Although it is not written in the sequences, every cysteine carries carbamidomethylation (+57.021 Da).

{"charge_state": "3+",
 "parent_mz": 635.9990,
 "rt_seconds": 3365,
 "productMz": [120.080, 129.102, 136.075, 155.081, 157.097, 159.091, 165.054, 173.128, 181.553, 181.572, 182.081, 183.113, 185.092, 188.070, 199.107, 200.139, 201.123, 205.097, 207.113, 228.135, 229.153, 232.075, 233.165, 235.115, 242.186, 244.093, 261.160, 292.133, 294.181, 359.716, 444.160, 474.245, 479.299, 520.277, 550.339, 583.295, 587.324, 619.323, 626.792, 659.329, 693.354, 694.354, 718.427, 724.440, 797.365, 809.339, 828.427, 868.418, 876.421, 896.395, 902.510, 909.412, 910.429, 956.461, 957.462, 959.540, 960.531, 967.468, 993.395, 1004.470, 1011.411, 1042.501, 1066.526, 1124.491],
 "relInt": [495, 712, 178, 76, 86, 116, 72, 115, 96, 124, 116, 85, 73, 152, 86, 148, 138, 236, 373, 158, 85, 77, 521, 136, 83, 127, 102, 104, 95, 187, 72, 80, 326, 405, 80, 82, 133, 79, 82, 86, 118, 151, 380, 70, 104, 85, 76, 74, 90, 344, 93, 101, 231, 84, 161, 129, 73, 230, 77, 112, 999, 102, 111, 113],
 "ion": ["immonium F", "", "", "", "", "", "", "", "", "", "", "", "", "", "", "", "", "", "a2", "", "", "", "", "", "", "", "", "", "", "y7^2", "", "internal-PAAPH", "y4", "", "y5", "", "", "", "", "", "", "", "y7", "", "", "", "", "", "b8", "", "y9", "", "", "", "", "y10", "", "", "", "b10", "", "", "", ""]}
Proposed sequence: SFQGKEQAAGPSPAAPHLL
Conf.: fairly confident, 90%
Formula: C85H132N24O26
Theoretical neutral mass: 1904.9745 Da
Mass error: +0.4 ppm
Bond coverage: 6 of 18
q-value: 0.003
Source protein: F-box only protein 41 (FBXO41, Q8TF61)
Cleavage: one end was not made by the enzyme
Stretches of unproven order: S1-A8, P11-S12, P13-A14, P16-L19

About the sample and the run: Sample origin: Homo sapiens. Protease: chymotrypsin. These are HCD spectra acquired on Orbitrap Eclipse.